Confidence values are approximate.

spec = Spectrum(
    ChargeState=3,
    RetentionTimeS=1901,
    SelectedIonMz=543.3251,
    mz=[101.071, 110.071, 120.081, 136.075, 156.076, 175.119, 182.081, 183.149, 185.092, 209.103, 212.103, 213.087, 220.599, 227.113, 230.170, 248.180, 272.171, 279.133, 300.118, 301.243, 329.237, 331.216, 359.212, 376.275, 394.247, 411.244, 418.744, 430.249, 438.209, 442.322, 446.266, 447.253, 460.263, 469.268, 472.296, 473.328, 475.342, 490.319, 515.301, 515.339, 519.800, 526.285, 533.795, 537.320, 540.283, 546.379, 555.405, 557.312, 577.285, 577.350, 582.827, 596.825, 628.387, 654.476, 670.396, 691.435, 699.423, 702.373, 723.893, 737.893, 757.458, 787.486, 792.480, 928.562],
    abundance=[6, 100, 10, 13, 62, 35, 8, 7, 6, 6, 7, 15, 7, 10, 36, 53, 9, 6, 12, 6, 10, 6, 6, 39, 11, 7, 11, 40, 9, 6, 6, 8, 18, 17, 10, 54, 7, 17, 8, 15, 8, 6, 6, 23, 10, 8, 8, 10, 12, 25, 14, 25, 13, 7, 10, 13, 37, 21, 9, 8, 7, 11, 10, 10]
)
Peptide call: [+229.1629]-GEVLAHTFAPK[+229.1629]
Confidence: almost certain
Molecular formula: C70[13C]8H124N16[15N]2O19
Calculated monoisotopic mass: 1626.9499 Da
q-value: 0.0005
Protein match: EAL domain-containing protein (DQK91_00735, A0A6P1ZMG8)
Protein positions: 130-140
Protein's organism: Oceanidesulfovibrio marinus
Residues whose order the peaks leave open: G1-V3, F8-A9
Peak labels: immonium H = 110.071, immonium F = 120.081, whole tag = 230.170, y1 = 376.275, b6^2 = 418.744, b7-H2O^2 = 460.263, b7^2 = 469.268, y2 = 473.328, b3 = 515.301, b8-H2O^2 = 533.795, precursor-H2O^3 = 537.320, b4 = 628.387, y4 = 691.435, b5 = 699.423, y5 = 792.480

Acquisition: The biological source of the sample is Oceanidesulfovibrio marinus. Sample conditions: run type: fraction series; strain: CS1; material: cells. Protease used: trypsin. Fragment spectra were generated by HCD and measured on Q Exactive Plus.